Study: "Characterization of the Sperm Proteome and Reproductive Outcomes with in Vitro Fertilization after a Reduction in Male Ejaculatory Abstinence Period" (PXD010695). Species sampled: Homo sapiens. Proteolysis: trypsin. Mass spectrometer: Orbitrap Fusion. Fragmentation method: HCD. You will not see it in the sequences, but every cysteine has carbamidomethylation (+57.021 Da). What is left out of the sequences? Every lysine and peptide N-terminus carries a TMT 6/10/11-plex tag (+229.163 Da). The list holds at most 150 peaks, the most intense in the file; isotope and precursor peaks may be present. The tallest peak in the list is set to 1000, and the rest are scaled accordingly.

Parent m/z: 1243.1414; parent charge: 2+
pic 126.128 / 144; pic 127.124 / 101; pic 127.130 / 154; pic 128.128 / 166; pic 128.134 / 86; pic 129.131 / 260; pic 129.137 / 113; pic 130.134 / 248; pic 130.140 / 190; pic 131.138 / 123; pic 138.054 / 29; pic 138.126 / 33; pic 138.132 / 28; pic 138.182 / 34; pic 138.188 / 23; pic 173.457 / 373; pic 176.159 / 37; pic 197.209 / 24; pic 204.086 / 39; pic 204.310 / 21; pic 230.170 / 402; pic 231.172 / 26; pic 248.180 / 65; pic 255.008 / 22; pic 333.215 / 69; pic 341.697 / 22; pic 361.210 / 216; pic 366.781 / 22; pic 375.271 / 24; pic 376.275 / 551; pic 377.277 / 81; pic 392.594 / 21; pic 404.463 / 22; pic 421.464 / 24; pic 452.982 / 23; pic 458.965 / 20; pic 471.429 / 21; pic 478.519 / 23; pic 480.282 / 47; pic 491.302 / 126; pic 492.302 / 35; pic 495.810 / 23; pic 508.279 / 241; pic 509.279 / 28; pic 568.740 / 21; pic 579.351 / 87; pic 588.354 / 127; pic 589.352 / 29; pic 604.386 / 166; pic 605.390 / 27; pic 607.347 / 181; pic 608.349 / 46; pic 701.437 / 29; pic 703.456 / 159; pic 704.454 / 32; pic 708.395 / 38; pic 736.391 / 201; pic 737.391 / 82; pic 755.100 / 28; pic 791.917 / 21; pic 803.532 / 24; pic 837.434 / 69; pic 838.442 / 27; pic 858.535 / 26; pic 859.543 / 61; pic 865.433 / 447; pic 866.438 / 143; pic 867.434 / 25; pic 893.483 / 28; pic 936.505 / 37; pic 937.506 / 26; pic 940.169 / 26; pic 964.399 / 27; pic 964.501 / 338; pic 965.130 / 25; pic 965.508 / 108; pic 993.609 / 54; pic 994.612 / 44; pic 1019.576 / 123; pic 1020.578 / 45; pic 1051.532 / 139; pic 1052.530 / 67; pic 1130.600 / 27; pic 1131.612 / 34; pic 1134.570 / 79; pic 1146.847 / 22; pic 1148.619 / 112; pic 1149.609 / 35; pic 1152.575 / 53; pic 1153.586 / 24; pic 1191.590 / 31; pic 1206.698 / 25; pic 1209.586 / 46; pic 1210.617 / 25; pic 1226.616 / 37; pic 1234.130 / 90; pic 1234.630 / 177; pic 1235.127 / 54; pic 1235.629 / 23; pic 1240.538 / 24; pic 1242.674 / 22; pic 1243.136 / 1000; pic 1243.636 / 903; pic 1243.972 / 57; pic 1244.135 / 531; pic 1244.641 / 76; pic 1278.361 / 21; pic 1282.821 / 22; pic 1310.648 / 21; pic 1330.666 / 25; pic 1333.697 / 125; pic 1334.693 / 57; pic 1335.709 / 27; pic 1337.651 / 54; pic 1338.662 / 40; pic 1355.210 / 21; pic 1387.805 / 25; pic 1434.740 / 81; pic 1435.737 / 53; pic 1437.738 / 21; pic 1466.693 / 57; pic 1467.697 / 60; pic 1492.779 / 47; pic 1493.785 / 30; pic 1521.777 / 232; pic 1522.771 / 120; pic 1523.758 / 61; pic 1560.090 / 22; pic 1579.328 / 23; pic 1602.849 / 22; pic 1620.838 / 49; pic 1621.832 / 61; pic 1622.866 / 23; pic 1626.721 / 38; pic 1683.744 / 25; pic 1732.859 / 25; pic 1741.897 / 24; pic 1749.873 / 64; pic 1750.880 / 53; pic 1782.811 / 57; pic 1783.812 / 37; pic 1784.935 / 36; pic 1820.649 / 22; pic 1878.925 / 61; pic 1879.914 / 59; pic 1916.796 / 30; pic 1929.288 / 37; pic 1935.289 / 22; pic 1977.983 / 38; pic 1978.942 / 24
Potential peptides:
#1 MFVEEVSTGQECGVVLDK	99%
PTMs: only the fixed ones
Calculated monoisotopic mass: 2484.2646 Da
Precursor error: +1.5 ppm
Share of listed intensity explained: 82%
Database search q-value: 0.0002
Taxon: Homo sapiens
Precursor neutral mass: 2484.268 Da
Residues whose order the peaks leave open: none
Explained peaks:
1243.136  precursor^2
1243.636  precursor^2 13C
376.275  y1
1244.135  precursor^2 13C2
865.433  b5
230.170  cleaved tag
964.501  b6
129.131  reporter
130.134  reporter
508.279  b2
1521.777  y12
361.210  b1
736.391  b4
130.140  reporter
607.347  b3
1234.630  precursor-17^2
128.128  reporter
604.386  y3
703.456  y4
127.130  reporter
126.128  reporter
866.438  b5 13C
1051.532  b7
491.302  y2
1333.697  y10
131.138  reporter
1019.576  y7
1522.771  y12 13C
129.137  reporter
1148.619  y8
965.508  b6 13C
127.124  reporter
1234.130  precursor-18^2
579.351  a3
128.134  reporter
737.391  b4 13C
377.277  y1 13C
1434.740  y11
1134.570  b8-18
1244.641  precursor^2 13C3
333.215  a1
837.434  a5
1052.530  b7 13C
1749.873  y14
1878.925  y15
1621.832  y13 13C
859.543  y6
1467.697  b11 13C
1879.914  y15 13C
1334.693  y10 13C
1782.811  b14
1466.693  b11
1337.651  b10
1235.127  precursor-17^2 13C
1750.880  y14 13C
1435.737  y11 13C
1152.575  b8
1620.838  y13
480.282  a2
1209.586  b9
608.349  b3 13C
1020.578  y7 13C
1338.662  b10 13C
1977.983  y16
708.395  a4
1626.721  b12
936.505  a6
1783.812  b14 13C
492.302  y2 13C
1131.612  y8-18 13C
704.454  y4 13C
1191.590  b9-18
509.279  b2 13C
605.390  y3 13C
1130.600  y8-18
838.442  a5 13C
937.506  a6 13C
231.172  cleaved tag 13C
1683.744  b13
867.434  b5 13C2
1732.859  y14-17
1153.586  b8 13C
1235.629  precursor-17^2 13C2
1602.849  y13-18